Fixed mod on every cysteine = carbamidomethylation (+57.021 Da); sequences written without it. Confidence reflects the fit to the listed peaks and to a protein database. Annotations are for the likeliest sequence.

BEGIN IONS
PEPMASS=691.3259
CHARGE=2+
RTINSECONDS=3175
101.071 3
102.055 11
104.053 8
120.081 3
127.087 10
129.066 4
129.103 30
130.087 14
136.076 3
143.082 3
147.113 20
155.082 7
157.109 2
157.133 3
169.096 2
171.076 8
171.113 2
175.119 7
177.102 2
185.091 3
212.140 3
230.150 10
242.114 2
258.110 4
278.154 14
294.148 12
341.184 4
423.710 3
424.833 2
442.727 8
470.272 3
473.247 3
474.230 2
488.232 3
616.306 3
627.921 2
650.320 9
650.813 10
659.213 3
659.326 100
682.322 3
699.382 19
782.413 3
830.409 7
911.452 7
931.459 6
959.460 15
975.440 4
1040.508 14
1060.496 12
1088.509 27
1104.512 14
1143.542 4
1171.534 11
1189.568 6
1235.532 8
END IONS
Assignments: 147.113 y1 +K | 278.154 y2 +M | 470.272 b4 | 699.382 b6 +TQ | 423.710 b7++ +M[Oxidation] | 488.232 b8++ +E | 1104.512 b9 +E | 1235.532 b10 +M | 129.103 y1-H2O | 130.087 y1-NH3 | 341.184 b6-H2O++ | 782.413 b7-CH4SO | 911.452 b8-CH4SO | 1040.508 b9-CH4SO | 1171.534 b10-CH4SO | 659.326 parent-CH4SO++ | 682.322 parent-H2O++ | 101.071 imm Q | 102.055 imm E | 104.053 imm M
First choice: RALETQM[Oxidation]EEMK [likely]; alternatively RALETQMEEM[Oxidation]K [unlikely]
Protein: Myosin-11 (Myh11, O08638)

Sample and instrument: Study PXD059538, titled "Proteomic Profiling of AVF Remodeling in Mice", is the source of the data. Source species: Mus musculus. Sample details: material: inferior vena cava tissue; time: postoperative day 7. Enzyme: trypsin. Instrument: Q Exactive HF.